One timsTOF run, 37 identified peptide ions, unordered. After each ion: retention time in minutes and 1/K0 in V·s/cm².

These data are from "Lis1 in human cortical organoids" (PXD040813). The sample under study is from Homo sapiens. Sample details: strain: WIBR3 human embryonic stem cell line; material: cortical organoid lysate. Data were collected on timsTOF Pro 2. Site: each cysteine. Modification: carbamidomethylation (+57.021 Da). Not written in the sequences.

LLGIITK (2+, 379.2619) RT 40.7 min; 1/K0 = 0.718
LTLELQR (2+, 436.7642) RT 36.1 min; 1/K0 = 0.770
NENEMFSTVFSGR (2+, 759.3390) RT 55.9 min; 1/K0 = 0.981
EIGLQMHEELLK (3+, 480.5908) RT 48.1 min; 1/K0 = 0.801
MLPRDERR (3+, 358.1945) RT 3.8 min; 1/K0 = 0.651
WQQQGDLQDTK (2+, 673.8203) RT 17.5 min; 1/K0 = 0.912
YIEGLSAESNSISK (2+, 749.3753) RT 36.5 min; 1/K0 = 0.976
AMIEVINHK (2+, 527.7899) RT 21.9 min; 1/K0 = 0.848
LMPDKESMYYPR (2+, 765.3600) RT 34.1 min; 1/K0 = 1.008
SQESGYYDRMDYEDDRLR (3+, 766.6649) RT 34.6 min; 1/K0 = 0.901
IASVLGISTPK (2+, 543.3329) RT 45.8 min; 1/K0 = 0.873
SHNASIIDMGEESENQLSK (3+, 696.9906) RT 43.5 min; 1/K0 = 0.852
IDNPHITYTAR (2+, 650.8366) RT 22.1 min; 1/K0 = 0.915
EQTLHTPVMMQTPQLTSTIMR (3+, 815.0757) RT 61.8 min; 1/K0 = 0.896
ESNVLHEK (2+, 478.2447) RT 3.8 min; 1/K0 = 0.793
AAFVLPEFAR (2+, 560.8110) RT 61.5 min; 1/K0 = 0.842
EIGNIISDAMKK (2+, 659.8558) RT 44.4 min; 1/K0 = 0.951
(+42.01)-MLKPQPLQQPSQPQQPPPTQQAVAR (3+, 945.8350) RT 49.2 min; 1/K0 = 1.007
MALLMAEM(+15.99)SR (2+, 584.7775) RT 41.6 min; 1/K0 = 0.861
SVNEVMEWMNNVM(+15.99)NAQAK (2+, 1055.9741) RT 67.2 min; 1/K0 = 1.132
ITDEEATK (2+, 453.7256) RT 3.9 min; 1/K0 = 0.746
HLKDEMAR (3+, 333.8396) RT 3.8 min; 1/K0 = 0.676
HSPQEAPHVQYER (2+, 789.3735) RT 11.6 min; 1/K0 = 0.978
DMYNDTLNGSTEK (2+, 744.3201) RT 29.4 min; 1/K0 = 0.955
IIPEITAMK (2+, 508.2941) RT 45.4 min; 1/K0 = 0.808
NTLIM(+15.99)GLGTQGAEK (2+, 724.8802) RT 59.7 min; 1/K0 = 0.976
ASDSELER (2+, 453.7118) RT 6.2 min; 1/K0 = 0.774
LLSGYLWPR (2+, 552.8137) RT 59.2 min; 1/K0 = 0.852
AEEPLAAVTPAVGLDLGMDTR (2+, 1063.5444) RT 75.9 min; 1/K0 = 1.203
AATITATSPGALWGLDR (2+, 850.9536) RT 62.2 min; 1/K0 = 1.041
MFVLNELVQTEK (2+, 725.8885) RT 64.6 min; 1/K0 = 0.975
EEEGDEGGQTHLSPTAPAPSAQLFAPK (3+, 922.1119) RT 50.4 min; 1/K0 = 0.958
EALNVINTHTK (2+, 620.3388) RT 20.0 min; 1/K0 = 0.928
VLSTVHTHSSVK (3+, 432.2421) RT 6.9 min; 1/K0 = 0.701
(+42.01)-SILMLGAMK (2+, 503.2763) RT 50.0 min; 1/K0 = 0.806
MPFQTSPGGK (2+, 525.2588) RT 22.4 min; 1/K0 = 0.846
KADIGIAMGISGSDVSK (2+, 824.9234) RT 42.8 min; 1/K0 = 1.027